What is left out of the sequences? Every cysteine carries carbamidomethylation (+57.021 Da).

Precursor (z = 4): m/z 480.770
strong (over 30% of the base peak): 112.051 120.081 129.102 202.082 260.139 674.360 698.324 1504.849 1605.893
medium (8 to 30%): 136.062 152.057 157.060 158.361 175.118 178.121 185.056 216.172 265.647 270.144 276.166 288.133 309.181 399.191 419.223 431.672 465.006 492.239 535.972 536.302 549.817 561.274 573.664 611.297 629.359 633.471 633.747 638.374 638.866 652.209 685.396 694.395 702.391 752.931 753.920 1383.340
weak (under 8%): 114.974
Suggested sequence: SNLTTQGLGKKYPIASNK 90%
PTMs: none
Chemical formula: C84H142N24O27
Calculated mass: 1919.0476 Da
Matched intensity: 35%
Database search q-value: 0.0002
Protein's organism: Escherichia coli
Measured neutral mass: 1919.051 Da
Peaks accounted for:
| m/z | ion |
|---|---|
| 419.223 | y4 |
| 629.359 | y6 +PI |
| 638.374 | y12++ |
| 1504.849 | y14 +TQ |
| 752.931 | y14++ |
| 1605.893 | y15 +T |
| 535.972 | y15+++ |
| 573.664 | y16+++ +L |
| 202.082 | b2 +SN |
| 129.102 | y1-H2O |
| 185.056 | b2-NH3 |
| 399.191 | b4-NH3 |
| 536.302 | y15+++ isotope |

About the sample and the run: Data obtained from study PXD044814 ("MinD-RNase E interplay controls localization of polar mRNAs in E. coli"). In terms of species, the sample is from Escherichia coli. Recorded for this sample: strain: chi1488 (minicell-producing); material: minicells (cell poles); extract: anti-GFP pull-down of MS2-GFP-bound RNA, on-bead tryptic digest. Proteins were cut into peptides with trypsin. Mass spectrometer used: Q Exactive Plus. Fragment m/z values are singly charged equivalents where a charge could be assigned, and as recorded otherwise.